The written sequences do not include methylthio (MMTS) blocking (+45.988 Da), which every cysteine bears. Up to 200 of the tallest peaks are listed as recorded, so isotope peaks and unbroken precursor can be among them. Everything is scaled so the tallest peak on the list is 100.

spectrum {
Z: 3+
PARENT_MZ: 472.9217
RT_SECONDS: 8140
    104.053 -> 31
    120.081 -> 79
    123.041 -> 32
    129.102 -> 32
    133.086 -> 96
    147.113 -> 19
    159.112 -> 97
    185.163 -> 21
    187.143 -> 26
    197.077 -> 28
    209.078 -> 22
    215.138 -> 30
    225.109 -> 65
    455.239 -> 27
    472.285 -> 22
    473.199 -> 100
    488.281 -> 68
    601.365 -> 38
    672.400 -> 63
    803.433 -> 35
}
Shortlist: {"SVANELMALGNVAK": "very likely"}
PTMs: none
Chemical formula: C60H105N17O20S
Theoretical neutral mass: 1415.7442 Da
Intensity explained: 41%
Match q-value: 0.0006
Protein: Flavin carrier protein 1 (FLC1, Q08967)
Residues: 610-623
Organism: Saccharomyces cerevisiae
Precursor neutral mass: 1415.743 Da
Peak assignments: imm M = 104.05, y1-18 = 129.10, y1 = 147.11, y3(2+) = 159.11, y5 = 488.28, y6 = 601.37, y7 = 672.40, y8 = 803.43

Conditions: The sample originates from Saccharomyces cerevisiae. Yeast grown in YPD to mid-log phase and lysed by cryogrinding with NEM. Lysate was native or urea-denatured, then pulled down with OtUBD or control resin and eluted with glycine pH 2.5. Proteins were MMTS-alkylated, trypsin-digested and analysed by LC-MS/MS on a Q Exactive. Experimental condition: material: whole cell lysate, affinity pulldown eluate; medium: YPD; time: mid-exponential phase. The digest was prepared with trypsin. The mass spectrometer was Q Exactive.